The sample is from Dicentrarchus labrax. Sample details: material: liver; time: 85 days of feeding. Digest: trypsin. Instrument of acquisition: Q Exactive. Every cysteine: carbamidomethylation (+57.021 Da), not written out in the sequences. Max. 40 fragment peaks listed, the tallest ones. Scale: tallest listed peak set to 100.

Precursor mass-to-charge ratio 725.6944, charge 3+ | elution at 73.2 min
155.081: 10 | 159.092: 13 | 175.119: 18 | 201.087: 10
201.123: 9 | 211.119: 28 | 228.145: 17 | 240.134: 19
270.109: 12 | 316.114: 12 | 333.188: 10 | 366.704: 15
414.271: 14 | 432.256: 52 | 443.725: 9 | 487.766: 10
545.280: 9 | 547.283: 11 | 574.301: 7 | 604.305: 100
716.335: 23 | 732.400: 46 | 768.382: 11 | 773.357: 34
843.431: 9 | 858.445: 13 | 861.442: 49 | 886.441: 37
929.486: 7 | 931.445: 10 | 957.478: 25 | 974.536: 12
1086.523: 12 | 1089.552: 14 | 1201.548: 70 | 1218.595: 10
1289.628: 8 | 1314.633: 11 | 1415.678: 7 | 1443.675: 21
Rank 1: ARPFEDGLAEDIEKGDVSAR
Probability correct: 99%
Modifications: none
Share of listed intensity explained: 86%
Bonds covered: 14 of 19
Species: Dicentrarchus labrax
Observed mass: 2174.061 Da
Stretches of unproven order: A1-R2, P3-D6, S18-A19
Peak assignments:
- y1, 175.119
- y3, 333.188
- y4, 432.256
- y5, 547.283
- y6, 604.305
- y7, 732.400
- y7²⁺, 366.704
- y8, 861.442
- y9²⁺, 487.766
- y10, 1089.552
- y10²⁺, 545.280
- y11, 1218.595
- y12, 1289.628
- b2, 228.145
- b6, 716.335
- b7, 773.357
- b8, 886.441
- b8²⁺, 443.725
- b9, 957.478
- b10, 1086.523
- b11, 1201.548
- b12, 1314.633
- b13, 1443.675
- y8-H2O, 843.431
- b2-NH3, 211.119
- a8, 858.445
- a9, 929.486
- a13, 1415.678
- internal-AE, 201.087
- internal-AED, 316.114